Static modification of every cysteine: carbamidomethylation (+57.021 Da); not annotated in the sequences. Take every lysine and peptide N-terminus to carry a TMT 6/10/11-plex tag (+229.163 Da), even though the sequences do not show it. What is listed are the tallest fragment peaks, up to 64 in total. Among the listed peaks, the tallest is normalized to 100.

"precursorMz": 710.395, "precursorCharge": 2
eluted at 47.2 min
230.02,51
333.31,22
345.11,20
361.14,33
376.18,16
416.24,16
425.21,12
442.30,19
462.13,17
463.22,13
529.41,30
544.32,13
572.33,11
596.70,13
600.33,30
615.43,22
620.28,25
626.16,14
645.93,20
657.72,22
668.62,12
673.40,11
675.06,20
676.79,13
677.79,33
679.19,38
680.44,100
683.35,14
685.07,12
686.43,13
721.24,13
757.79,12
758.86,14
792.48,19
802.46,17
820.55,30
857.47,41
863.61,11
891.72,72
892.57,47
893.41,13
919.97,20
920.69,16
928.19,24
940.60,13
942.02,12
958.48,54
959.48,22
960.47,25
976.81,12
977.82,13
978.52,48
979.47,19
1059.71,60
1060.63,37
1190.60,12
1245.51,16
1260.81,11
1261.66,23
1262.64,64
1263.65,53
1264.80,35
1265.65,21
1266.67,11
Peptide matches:
1. MTTGSIASPIGR | 99%
Mods: only the fixed ones | Chemical formula: C57[13C]4H107N16[15N]O19S | Calculated monoisotopic mass: 1418.7754 Da | Explained intensity: 45% | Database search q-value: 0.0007 | Source protein: Formamidopyrimidine-DNA glycosylase catalytic domain-containing protein (PECAL_5P28510, A0A8J2X6N2) | Species: Pelagomonas calceolata
Fragment annotation: a1+ (333.31), y3+ (345.11), b1+ (361.14), y4-NH3+ (425.21), y4+ (442.30), b2+ (462.13), y5+ (529.41), y6+ (600.33), b4+ (620.28), b6-H2O+ (802.46), b6+ (820.55), y9+ (857.47), b7+ (891.72), b7+ 13C (892.57), y10-H2O+ (940.60), y10+ (958.48), y10+ 13C (959.48), b8-H2O+ (960.47), b8+ (978.52), b8+ 13C (979.47), y11+ (1059.71), y11+ 13C (1060.63), b11+ (1245.51)

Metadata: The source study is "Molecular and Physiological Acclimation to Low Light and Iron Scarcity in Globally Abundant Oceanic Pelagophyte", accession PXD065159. The sample was sourced from Pelagomonas calceolata. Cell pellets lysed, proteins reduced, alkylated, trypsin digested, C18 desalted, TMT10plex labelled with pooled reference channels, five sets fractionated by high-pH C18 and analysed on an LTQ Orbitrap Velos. Sample conditions: strain: CCMP1756; material: cells; medium: Aquil synthetic seawater; mixed conditions: iron replete, deplete and resupply at high and low light, day and night, plus pooled reference; fraction: 3. The peptides result from digestion with trypsin. The instrument was LTQ Orbitrap Velos, and the fragmentation method was CID. Fragment tolerance: 0.5 m/z.